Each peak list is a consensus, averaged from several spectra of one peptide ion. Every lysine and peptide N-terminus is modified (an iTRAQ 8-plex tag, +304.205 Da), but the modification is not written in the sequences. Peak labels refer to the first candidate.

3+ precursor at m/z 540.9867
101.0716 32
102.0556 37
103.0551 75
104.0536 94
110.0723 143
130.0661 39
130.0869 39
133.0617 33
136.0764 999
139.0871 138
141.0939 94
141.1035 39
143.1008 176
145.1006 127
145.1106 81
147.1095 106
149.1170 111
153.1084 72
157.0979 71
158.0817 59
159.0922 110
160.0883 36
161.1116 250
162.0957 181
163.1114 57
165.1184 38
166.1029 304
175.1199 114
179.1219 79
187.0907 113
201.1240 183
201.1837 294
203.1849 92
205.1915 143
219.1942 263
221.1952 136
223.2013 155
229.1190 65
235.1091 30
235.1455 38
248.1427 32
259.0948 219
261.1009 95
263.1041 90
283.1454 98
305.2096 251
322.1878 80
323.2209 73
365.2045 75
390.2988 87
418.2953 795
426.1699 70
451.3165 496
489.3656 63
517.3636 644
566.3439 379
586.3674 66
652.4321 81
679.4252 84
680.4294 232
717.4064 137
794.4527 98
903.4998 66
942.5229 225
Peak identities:
Y immonium	136.0764
DL-CO internal	201.1240
DL internal	229.1190
FD-CO internal	235.1091
FD internal	263.1041
whole tag	305.2096
a1	390.2988
b1	418.2953
YFD internal	426.1699
y1	451.3165
a2	489.3656
b2	517.3636
y2	566.3439
a3	652.4321
y3	679.4252
b3	680.4294
y4	794.4527
b5	942.5229
Best match: IVYFDLDK
How sure: secure
Competing matches: none
Formula: C63[13C]14H121N15[15N]2O20
Calculated mass: 1619.9384 Da
Backbone bonds with an ion: 7 of 7
Protein match: Peptidoglycan-associated lipoprotein (pal, P0A912)
Taxon: Escherichia coli
Residues the ladder does not order: none

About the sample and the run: This one is from Escherichia coli. These are HCD spectra.